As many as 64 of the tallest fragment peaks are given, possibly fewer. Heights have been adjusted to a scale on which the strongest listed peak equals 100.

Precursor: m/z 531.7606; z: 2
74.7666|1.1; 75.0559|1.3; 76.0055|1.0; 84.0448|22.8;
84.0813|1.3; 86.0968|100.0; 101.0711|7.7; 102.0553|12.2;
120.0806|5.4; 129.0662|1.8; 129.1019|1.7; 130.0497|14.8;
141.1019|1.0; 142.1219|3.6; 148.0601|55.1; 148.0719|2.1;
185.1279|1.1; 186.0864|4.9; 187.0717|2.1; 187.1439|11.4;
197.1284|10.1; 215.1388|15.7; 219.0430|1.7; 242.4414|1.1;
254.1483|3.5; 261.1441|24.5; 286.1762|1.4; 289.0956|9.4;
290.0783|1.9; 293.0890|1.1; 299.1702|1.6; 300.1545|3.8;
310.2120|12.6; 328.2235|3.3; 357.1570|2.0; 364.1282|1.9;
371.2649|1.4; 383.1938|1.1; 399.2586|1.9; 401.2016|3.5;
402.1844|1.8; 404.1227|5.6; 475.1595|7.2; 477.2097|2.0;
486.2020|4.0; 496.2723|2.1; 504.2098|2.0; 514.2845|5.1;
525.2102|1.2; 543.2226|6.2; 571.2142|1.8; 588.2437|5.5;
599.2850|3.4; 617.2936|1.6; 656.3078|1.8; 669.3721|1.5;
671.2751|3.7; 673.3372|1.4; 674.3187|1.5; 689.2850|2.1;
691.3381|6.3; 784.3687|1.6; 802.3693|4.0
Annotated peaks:
Imm-L/I: 86.0968
y1: 148.0601
y2: 261.1441
Imm-E-H2O: 84.0448
b2: 215.1388
y1-H2O: 130.0497
Imm-E: 102.0553
a2: 187.1439
b2-H2O: 197.1284
int. QC(cam): 289.0956
Imm-Q: 101.0711
y5-H2O: 588.2437
b5: 514.2845
int. GQ: 186.0864
b7: 802.3693
int. ELG: 300.1545
b5-H2O: 496.2723
b7-H2O: 784.3687
int. LGQ: 299.1702
Suggested sequence: TLELGQC(cam)LE (confidence 95%)
Modifications: carbamidomethylation on C7
Molecular formula: C44H75N11O17S
Calculated mass: 1061.5063 Da
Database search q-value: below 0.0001
Observed mass: 1061.507 Da
Residues whose order the peaks leave open: T1-L2, E3-G5, Q6-C7

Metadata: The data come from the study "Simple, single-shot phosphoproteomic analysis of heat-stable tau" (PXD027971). The study covers Macaca mulatta and Rattus norvegicus. Sample details: material: dorsolateral prefrontal cortex; time: 7 years of age; age group: young; extract: heat-stable fraction, total lysate (unenriched). Protease for the digest: trypsin. Instrument = Q Exactive.